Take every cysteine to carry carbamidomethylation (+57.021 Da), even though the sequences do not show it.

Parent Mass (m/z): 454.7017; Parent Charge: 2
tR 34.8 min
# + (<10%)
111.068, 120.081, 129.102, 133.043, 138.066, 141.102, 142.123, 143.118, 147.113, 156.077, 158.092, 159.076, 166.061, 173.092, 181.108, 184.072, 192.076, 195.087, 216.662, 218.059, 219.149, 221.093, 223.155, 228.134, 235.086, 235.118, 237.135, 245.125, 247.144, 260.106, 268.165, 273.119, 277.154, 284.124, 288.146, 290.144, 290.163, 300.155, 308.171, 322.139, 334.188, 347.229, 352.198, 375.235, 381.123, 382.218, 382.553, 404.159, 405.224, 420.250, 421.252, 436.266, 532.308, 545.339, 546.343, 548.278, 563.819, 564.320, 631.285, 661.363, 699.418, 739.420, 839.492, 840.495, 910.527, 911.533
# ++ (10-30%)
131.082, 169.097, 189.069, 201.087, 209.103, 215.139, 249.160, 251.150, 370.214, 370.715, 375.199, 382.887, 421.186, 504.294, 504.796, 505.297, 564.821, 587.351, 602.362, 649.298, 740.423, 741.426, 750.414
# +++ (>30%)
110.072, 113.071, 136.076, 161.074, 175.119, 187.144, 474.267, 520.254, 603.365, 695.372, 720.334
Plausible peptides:
  GMAEVMDR | secure
Mods: none | Formula: C35H61N11O13S2 | Share of listed intensity explained: 21% | Bond coverage: 6 of 7 | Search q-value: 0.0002 | Protein: ATP phosphoribosyltransferase (A0A0F7SEB5) | Organism: Phaffia rhodozyma | Residues whose order the peaks leave open: G1-M2
Labelled peaks: y6 (720.334); y4 (520.254); y1 (175.119); a2 (161.074); b2 (189.069); y5 (649.298); y3 (421.186); b3 (260.106); y5-H2O (631.285); y1-NH3 (158.092); AEV internal (300.155); y2 (290.144); y2-NH3 (273.119); y3-NH3 (404.159)
Probably mixed in: TLHPAVHGGILSR (3+), giving b2 (215.139); b3 (352.198); y3 (375.235); y5 (545.339); y6 (602.362); y7 (739.420)

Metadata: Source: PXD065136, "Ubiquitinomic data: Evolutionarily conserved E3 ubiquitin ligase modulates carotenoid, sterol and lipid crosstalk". The sample is from Phaffia rhodozyma. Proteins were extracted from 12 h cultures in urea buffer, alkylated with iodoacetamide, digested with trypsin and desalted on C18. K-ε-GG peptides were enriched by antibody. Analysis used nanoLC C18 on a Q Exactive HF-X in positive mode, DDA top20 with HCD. Experimental condition: strain: CBS 6938; genotype: wild type; material: cells; time: 12 h culture; extract: K-ε-GG ubiquitin remnant peptide enrichment. The protease used was trypsin. Fragmentation: HCD; instrument: Q Exactive HF-X.